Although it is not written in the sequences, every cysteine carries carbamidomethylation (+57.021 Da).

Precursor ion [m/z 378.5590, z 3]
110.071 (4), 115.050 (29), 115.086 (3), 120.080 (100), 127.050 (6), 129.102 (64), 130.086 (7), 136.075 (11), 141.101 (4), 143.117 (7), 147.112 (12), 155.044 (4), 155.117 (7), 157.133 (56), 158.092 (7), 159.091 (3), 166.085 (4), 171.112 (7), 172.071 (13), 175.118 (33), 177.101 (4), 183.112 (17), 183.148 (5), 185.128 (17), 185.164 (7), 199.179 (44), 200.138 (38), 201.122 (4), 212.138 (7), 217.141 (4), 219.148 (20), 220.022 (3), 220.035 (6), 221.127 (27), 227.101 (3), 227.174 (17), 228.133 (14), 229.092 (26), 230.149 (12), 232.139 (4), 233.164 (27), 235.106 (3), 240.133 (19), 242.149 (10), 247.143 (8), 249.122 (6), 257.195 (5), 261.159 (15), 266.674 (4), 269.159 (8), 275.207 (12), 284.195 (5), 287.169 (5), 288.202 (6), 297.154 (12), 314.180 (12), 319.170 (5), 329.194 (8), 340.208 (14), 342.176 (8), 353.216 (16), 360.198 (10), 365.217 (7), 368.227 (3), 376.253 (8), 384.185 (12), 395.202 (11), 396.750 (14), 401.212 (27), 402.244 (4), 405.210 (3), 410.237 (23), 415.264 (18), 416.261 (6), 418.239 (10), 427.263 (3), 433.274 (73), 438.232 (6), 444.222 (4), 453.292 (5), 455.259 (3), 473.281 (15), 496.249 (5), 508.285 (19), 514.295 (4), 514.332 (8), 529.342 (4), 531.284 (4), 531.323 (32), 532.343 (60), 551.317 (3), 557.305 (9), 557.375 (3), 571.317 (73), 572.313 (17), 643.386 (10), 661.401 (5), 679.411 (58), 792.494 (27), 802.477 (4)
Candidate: GGNILFVGTKK
Match probability: 0.90
PTMs: none; Calculated mass: 1132.6604 Da; Share of listed intensity explained: 41%; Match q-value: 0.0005; Measured neutral mass: 1132.655 Da
Labelled peaks: b2 = 115.05; imm. F = 120.08; y1-H2O = 129.10; y1-NH3 = 130.09; y1 = 147.11; y4++ = 217.14; b3 = 229.09; y2-H2O = 257.20; y5++ = 266.67; int(GTK-H2O) = 269.16; y2 = 275.21; int(GTK) = 287.17; a4 = 314.18; y6++ = 340.21; b4 = 342.18; y3 = 376.25; y7++ = 396.75; int(FVGT) = 405.21; y4-H2O = 415.26; a5 = 427.26; y4 = 433.27; b5-NH3 = 438.23; y8++ = 453.29; b5 = 455.26; y5-H2O = 514.33; y5 = 532.34; y6-H2O = 661.40; y6 = 679.41; y7 = 792.49

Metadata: The protease here was trypsin.